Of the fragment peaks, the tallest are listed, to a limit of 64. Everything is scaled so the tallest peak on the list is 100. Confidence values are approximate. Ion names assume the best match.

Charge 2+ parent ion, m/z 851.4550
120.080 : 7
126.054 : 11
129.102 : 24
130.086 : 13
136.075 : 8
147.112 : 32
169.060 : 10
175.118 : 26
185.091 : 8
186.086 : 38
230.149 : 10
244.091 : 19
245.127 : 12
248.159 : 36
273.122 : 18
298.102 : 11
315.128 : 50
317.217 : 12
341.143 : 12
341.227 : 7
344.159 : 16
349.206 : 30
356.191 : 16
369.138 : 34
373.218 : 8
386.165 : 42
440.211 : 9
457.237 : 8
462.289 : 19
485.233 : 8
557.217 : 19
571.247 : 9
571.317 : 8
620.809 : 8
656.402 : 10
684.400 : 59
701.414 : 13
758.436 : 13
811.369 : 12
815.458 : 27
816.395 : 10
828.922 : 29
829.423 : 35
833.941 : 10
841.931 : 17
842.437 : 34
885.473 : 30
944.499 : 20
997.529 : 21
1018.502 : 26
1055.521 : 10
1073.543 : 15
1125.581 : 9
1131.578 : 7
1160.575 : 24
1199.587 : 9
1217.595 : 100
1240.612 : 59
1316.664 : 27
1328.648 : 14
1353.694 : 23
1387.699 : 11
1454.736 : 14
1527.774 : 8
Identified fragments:
1240.61 → b11
684.40 → b6
248.16 → y2
842.44 → precursor-H2O²⁺
147.11 → y1
349.21 → y3
1018.50 → y9
129.10 → y1-H2O
1353.69 → b12
997.53 → b9
462.29 → y4
557.22 → PSEQD internal
1454.74 → b13
130.09 → y1-NH3
656.40 → a6
230.15 → y2-H2O
1125.58 → b10
571.32 → b5
620.81 → b11²⁺
1131.58 → y10
341.23 → b3
Best match: ALRETLPSEQDLTTK, 99%
Monoisotopic mass: 1700.8945 Da
Mass error: +0.6 ppm
Explained intensity: 36%
Protein match: Proteasome subunit alpha type (PSMA1, A0A671YN64)
Position in protein: 198-212
Species: Sparus aurata
Neutral mass: 1700.895 Da
Order not fixed by the main ion series: A1-R3, E4-T5, P7-E9

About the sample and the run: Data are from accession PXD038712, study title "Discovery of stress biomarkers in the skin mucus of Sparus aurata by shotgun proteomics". The biological material was derived from Sparus aurata. Conditions of this sample: material: skin mucus; treatment: hypoxia. The protease here was trypsin. Recorded on Q Exactive.